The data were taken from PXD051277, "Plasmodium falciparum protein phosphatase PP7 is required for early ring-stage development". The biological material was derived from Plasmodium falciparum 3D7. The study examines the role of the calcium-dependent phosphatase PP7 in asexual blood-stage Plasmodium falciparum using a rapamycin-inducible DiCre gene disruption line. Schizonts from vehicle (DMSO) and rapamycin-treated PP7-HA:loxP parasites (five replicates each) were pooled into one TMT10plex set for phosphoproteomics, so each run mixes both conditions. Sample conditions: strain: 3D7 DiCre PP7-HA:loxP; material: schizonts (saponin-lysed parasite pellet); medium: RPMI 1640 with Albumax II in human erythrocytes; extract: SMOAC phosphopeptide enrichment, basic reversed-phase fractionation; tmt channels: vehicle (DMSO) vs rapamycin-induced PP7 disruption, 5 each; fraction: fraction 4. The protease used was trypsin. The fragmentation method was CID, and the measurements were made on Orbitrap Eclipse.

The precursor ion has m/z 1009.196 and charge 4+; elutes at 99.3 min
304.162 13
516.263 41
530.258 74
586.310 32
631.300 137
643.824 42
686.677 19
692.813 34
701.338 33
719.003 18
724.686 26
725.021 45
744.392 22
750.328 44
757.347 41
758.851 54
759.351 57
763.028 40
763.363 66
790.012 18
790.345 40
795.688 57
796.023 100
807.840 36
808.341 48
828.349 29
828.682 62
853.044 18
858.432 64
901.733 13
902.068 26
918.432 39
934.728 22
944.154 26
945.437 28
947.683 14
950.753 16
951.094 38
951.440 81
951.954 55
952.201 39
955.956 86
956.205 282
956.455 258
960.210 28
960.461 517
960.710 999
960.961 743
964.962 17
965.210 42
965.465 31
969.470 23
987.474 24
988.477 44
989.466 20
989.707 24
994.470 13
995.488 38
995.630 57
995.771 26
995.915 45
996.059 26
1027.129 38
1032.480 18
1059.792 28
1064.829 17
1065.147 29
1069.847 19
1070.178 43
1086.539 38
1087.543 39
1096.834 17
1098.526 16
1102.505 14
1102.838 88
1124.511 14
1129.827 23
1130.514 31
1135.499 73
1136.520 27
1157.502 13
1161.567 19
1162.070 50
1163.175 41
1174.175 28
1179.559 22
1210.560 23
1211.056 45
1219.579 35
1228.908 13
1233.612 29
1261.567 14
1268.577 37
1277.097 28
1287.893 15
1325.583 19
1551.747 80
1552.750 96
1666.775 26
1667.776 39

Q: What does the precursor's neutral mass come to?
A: Neutral mass: 4032.755 Da; formula: (m/z − 1.00728) × 4.

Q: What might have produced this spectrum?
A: [TMT6plex]-NGDDNK[TMT6plex]S[Phospho]DDDNK[TMT6plex]S[Phospho]DDGNFFVENITPEER
P(correct): 99%

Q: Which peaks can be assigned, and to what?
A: 304.162 y2 | 516.263 b3 | 530.258 y4 | 586.310 b7-H3PO4^2 | 643.824 b8-H3PO4^2 | 692.813 b8^2 | 701.338 b9-H3PO4^2 | 744.392 y6 | 750.328 b9^2 | 758.851 b10-H3PO4^2 | 759.351 b10-H3PO4^2 isotope | 790.012 b14^3 | 790.345 b14^3 isotope | 807.840 b10^2 | 808.341 b10^2 isotope | 828.349 b15^3 | 828.682 b15^3 isotope | 858.432 y7 | 969.470 y8-H2O | 987.474 y8 | 1086.539 y9 | 1087.543 y9 isotope | 1161.567 y18-H3PO4^2 | 1162.070 y18-H3PO4^2 isotope | 1210.560 y18^2 | 1211.056 y18^2 isotope | 1233.612 y10 | 1325.583 y20^2 | 1551.747 y13 | 1552.750 y13 isotope | 1666.775 y14 | 1667.776 y14 isotope

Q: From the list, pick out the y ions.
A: y2, y4, y6, y7, y8, y9, y10, y13, y14, y18 and y20.